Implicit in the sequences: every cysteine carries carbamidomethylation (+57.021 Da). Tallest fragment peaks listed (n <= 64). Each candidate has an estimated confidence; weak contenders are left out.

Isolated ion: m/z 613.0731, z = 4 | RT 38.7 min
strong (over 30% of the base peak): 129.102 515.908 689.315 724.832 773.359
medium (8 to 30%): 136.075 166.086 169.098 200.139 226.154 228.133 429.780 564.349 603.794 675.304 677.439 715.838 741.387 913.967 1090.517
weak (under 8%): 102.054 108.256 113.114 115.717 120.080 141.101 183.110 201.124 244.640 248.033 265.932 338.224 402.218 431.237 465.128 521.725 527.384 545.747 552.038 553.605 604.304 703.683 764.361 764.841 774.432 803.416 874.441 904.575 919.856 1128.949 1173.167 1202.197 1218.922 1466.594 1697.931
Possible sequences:
* QVLGPKPALPAGTEDTAKEDAANR (high, 90%)
Modified residues: none; Chemical formula: C104H173N31O37; Mass error: +1.0 ppm; Explained intensity: 60%; From protein: Gelsolin (GSN, P06396); Location: 272-295; Protein's organism: Homo sapiens; Observed mass: 2448.263 Da; Order not shown by the fragments: Q1-V2, G4-A8, G12-E14, D15-T16, E19-D20, A21-R24
Matched peaks: 431.237 -> y4 | 675.304 -> y6 +ED | 803.416 -> y7 +K | 874.441 -> y8 +A | 1090.517 -> y10 +DT | 689.315 -> y13²⁺ +GTE | 724.832 -> y14²⁺ +A | 773.359 -> y15²⁺ +P | 515.908 -> y15³⁺ | 553.605 -> y16³⁺ +L | 703.683 -> y21³⁺ | 741.387 -> y22³⁺ +L | 228.133 -> b2 +QV | 904.575 -> b9 | 715.838 -> y14-H2O²⁺ | 764.361 -> y15-H2O²⁺ | 764.841 -> y15-NH3²⁺ | 200.139 -> a2 | 141.101 -> internal-PA-CO | 169.098 -> internal-PA | 226.154 -> internal-PK | 102.054 -> immonium E

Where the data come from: The specimen is from Homo sapiens. The data were collected using HCD fragmentation.